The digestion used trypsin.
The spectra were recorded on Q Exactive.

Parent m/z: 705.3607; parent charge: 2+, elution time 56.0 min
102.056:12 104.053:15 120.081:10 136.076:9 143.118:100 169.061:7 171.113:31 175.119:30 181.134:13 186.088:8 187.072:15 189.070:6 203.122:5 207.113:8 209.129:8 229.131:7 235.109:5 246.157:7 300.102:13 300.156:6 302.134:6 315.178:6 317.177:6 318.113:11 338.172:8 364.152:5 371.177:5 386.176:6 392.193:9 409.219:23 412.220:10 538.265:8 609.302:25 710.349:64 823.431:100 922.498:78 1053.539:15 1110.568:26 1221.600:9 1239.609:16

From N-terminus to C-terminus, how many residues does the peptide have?
A total of 13 residues.

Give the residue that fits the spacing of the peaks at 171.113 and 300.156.
The match is glutamate (E): gap 129.043, residue mass 129.043.

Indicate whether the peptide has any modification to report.
No modification to report.

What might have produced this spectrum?
GIEGMVLTAEYAR
Estimated probability: 99%
Other candidates: nothing close

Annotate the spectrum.
102.056: immonium E
104.053: immonium M
136.076: immonium Y
143.118: a2
169.061: int EG-H2O
171.113: b2
175.119: y1
187.072: int EG
189.070: int GM
207.113: int YA-CO
229.131: y2-NH3
235.109: int YA
246.157: y2
300.102: int EGM-H2O
300.156: b3
302.134: int TAE
318.113: int EGM
364.152: int AEY
392.193: y3-NH3
409.219: y3
412.220: y7²⁺
538.265: y4
609.302: y5
710.349: y6
823.431: y7
922.498: y8
1053.539: y9
1110.568: y10
1221.600: y11-H2O
1239.609: y11

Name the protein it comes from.
CTP synthase (pyrG, A0AA87NRH1, Treponema medium), residues 362 to 374.

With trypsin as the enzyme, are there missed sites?
Missed cleavages: none.

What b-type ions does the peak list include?
b2 and b3.

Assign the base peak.
It is y7 at m/z 823.431: the last 7 residues (LTAEYAR), charge 1+.